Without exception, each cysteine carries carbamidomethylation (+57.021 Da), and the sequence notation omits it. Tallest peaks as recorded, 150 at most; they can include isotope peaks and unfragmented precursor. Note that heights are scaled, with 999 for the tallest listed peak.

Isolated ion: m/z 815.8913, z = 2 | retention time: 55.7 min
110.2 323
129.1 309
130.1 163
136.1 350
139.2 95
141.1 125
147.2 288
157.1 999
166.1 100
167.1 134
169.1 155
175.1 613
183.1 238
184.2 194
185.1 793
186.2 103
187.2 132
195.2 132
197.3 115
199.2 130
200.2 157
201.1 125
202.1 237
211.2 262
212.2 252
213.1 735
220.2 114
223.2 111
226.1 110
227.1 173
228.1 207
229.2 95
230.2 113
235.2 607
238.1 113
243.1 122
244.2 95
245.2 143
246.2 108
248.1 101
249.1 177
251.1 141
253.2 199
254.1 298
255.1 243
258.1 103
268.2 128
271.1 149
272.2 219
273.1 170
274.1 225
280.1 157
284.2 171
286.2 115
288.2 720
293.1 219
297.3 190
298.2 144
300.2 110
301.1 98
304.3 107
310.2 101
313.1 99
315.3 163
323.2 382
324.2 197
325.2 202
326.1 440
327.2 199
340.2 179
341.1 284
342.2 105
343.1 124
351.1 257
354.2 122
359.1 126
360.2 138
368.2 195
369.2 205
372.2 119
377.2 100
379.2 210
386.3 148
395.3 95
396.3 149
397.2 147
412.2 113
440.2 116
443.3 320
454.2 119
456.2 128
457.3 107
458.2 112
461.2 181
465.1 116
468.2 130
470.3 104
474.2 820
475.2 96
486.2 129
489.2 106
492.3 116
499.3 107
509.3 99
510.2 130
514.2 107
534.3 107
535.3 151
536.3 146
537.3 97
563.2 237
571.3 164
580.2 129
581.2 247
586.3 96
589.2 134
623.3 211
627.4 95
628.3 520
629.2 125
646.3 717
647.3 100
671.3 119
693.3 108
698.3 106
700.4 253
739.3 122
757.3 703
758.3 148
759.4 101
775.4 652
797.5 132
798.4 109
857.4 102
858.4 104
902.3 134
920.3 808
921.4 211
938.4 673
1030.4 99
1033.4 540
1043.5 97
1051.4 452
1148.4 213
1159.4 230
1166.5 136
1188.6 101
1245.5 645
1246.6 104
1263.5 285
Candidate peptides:
1) ALSNPD[Dehydrated]LYEGDGELR (highly likely, 85%)
Modified residues: dehydration on D6 | Theoretical neutral mass: 1629.7635 Da | Precursor mass error: +2.8 ppm | Residues whose order the peaks leave open: A1-L2, G12-E13
Ions assigned:
- imm(Y), 136.1
- a2, 157.1
- b2-H2O, 167.1
- y1, 175.1
- b2, 185.1
- b3-H2O, 254.1
- y2-NH3, 271.1
- b3, 272.2
- y2, 288.2
- b4-H2O, 368.2
- b4-NH3, 369.2
- b4, 386.3
- y4-H2O, 456.2
- b5-H2O, 465.1
- y4, 474.2
- y4 13C, 475.2
- b6-NH3, 563.2
- y5-H2O, 571.3
- b6, 580.2
- y5, 589.2
- y6-H2O, 628.3
- y6, 646.3
- y6 13C, 647.3
- b7, 693.3
- y7, 775.4
- y8, 938.4
- y9, 1051.4
- y10, 1148.4
- y11, 1245.5
- y11 13C, 1246.6

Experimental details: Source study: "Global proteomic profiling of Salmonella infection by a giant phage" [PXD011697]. The sample originates from Salmonella phage SPN3US. Experimental condition: material: cells; medium: M9CA medium with glucose. The peptides come from proteins digested with trypsin. Data were collected on Orbitrap Fusion Lumos. Expect fragment mass errors of up to 0.5 m/z.